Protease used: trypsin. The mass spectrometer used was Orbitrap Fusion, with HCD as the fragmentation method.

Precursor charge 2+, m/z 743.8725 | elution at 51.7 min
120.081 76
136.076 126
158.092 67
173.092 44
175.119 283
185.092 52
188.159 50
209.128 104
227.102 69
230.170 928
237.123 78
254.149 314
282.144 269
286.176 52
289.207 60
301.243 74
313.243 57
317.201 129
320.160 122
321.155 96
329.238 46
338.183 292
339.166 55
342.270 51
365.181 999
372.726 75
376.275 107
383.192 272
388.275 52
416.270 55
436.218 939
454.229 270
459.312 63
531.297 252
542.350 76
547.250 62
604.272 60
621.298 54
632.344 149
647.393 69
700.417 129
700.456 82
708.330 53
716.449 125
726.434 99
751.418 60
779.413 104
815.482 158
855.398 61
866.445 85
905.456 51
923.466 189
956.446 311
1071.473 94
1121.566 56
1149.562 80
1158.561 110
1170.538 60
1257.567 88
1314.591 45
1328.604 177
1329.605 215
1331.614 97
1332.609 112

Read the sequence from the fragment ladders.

The precursor at m/z 743.8725, charge 2+, has a neutral mass of 1485.730 Da.

Beginning at water plus a proton (19.018), read the y ions from the C-terminus:
y1 175.119: +156.101 = R
y2 338.183: +163.064 = Y
y(n) 621.298: +283.115 = a gap, perhaps P + W
y(n) 708.330: +87.032 = S
y(n) 855.398: +147.068 = F
y(n) 956.446: +101.048 = T
y(n) 1071.473: +115.027 = D
y(n) 1170.538: +99.065 = V
End of the y ladder to MH+: 316.20 = S with the terminal +229.16

From a start of one proton (1.007), the b ions read from the N-terminal end:
b1 317.201: +316.194 = S with the terminal +229.16
b2 416.270: +99.069 = V
b3 531.297: +115.027 = D
b4 632.344: +101.047 = T
b5 779.413: +147.069 = F
b6 866.445: +87.032 = S
b7 923.466: +57.021 = G
b9 1149.562: +226.096 = a gap, perhaps E + P
From the final b ion to the full peptide (MH+, water subtracted): 319.17 = a gap, perhaps R + Y

So far the sequence reads (+229.16)-SVDTFSG<226.096>YR, with masses in place of the unread parts.

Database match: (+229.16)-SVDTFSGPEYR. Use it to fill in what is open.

226.096 = PE (calculated 226.095)
Calculated mass 1485.730 Da; observed 1485.730 Da.

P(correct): 99%
Peak assignments: 230.170 = tag ion; 956.446 = y8; 338.183 = y2; 175.119 = y1; 531.297 = b3; 923.466 = b7; 632.344 = b4; 317.201 = b1; 136.076 = imm Y; 779.413 = b5; 321.155 = y2-NH3; 1071.473 = y9; 866.445 = b6; 1149.562 = b9; 120.081 = imm F; 158.092 = y1-NH3; 547.250 = y4-NH3; 855.398 = y7; 604.272 = y5-NH3; 1170.538 = y10; 751.418 = a5; 289.207 = a1; 1121.566 = a9; 416.270 = b2; 621.298 = y5; 708.330 = y6; 388.275 = a2; 905.456 = b7-H2O